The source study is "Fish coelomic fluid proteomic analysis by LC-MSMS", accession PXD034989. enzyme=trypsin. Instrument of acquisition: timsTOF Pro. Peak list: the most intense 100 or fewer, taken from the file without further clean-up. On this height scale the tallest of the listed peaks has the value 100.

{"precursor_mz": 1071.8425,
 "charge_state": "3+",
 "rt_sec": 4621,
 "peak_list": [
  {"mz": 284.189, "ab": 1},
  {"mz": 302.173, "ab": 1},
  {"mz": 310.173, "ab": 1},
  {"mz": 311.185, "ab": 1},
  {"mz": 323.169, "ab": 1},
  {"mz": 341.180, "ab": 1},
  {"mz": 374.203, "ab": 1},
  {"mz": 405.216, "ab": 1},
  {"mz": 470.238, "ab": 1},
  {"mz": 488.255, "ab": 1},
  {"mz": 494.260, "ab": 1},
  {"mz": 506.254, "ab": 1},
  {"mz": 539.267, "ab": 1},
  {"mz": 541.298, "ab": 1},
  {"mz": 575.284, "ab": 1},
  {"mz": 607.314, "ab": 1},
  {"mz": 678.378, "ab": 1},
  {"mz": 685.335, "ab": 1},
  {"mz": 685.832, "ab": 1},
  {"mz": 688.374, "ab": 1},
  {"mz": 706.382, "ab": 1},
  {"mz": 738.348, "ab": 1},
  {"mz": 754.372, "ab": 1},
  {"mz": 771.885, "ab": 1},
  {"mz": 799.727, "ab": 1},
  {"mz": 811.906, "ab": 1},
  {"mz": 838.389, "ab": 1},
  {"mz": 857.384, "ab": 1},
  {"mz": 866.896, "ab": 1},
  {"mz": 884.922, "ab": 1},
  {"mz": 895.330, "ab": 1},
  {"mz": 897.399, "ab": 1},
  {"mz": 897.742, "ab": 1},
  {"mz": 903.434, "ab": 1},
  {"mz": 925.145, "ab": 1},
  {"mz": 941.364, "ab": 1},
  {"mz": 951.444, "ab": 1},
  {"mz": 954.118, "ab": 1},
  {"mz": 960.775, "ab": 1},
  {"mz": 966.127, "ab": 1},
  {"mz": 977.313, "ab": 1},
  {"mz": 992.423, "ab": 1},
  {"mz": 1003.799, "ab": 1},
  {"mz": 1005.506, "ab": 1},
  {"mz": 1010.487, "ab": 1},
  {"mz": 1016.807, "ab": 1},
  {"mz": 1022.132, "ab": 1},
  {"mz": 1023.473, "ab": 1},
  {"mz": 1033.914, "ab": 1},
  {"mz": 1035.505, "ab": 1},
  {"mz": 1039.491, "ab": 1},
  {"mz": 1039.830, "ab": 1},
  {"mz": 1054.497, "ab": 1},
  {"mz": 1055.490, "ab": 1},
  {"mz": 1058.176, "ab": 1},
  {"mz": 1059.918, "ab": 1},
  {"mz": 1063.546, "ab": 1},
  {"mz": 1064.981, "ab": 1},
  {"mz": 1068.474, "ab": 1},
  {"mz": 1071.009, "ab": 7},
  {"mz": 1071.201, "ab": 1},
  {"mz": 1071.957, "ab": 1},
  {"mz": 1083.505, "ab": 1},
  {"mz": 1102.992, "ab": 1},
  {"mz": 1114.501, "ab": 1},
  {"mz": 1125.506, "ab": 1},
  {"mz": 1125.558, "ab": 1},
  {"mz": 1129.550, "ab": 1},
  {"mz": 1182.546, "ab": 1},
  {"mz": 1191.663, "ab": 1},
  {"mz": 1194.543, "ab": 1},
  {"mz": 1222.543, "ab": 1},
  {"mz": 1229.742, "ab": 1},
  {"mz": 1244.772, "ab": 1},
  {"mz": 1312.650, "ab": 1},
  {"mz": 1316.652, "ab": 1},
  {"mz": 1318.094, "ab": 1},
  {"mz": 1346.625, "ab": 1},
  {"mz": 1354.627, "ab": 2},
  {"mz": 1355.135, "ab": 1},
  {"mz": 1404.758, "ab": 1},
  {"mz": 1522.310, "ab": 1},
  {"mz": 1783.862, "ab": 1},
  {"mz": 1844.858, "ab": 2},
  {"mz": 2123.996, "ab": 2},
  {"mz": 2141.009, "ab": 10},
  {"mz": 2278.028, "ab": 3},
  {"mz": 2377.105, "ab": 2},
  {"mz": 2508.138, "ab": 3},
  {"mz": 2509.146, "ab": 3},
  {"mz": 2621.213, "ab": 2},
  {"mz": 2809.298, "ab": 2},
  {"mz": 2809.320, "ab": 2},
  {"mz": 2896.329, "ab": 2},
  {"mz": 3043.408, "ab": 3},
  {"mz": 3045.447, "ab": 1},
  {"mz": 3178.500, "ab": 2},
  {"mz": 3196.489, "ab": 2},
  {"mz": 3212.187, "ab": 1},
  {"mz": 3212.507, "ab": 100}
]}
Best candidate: VAFSTSLMVNDEHYHLGPFDENTTVVYK 90%
Mods: none | Molecular formula: C145H213N35O46S | Monoisotopic mass: 3212.5125 Da | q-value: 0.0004 | Neutral mass: 3212.506 Da | Residues whose order the peaks leave open: V1-A2, N10-L16, P18-V26, Y27-K28
Explained peaks: [(310.173, "y2"), (405.216, "b4"), (488.255, "b5-H2O"), (506.254, "b5"), (575.284, "b6-H2O"), (678.378, "a7"), (685.335, "y12++"), (685.832, "y12++ isotope"), (688.374, "b7-H2O"), (706.382, "b7"), (857.384, "b15-H2O++"), (951.444, "b17++"), (1064.981, "b19-NH3++"), (1312.650, "y11"), (1354.627, "y23++"), (1355.135, "y23++ isotope"), (1844.858, "b16"), (2278.028, "y19"), (2377.105, "y20"), (2508.138, "y21"), (2509.146, "y21 isotope"), (2621.213, "y22"), (2809.320, "y24"), (2896.329, "y25"), (3043.408, "y26")]